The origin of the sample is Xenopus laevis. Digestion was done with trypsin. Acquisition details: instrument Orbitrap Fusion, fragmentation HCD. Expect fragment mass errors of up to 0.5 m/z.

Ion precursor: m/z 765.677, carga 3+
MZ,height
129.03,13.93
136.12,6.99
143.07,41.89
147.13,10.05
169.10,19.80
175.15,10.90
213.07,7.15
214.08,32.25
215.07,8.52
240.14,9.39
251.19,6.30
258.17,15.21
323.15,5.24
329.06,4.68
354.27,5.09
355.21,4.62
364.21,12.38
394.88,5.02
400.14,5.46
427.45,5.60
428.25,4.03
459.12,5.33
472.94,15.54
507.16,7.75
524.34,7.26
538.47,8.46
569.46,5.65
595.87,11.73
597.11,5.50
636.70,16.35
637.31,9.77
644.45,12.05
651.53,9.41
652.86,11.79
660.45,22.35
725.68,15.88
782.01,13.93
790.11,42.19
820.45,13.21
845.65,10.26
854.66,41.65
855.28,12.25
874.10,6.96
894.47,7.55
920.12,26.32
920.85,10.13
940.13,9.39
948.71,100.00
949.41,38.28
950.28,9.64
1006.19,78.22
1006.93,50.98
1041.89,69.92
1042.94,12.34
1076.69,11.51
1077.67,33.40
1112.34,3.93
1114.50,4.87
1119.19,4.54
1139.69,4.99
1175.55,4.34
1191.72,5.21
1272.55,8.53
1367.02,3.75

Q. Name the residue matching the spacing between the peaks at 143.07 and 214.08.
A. The gap is 71.01, which matches alanine (A), residue mass 71.04.

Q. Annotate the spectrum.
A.
  143.07 b2
  175.15 y1
  214.08 b3
  258.17 y5^2+
  400.14 b5
  472.94 y9^2+
  595.87 y11^2+
  651.53 y12-H2O^2+
  660.45 y12^2+
  725.68 y13^2+
  790.11 y14^2+
  854.66 y15^2+
  920.12 y16^2+
  948.71 y17^2+
  1006.19 y18^2+
  1041.89 y19^2+

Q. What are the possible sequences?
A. AAAADGMEQMEMDESRGGIGLR, probability 99%

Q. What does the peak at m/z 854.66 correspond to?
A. The ion y15^2+ accounts for m/z 854.66: the last 15 residues (EQMEMDESRGGIGLR), charge 2+.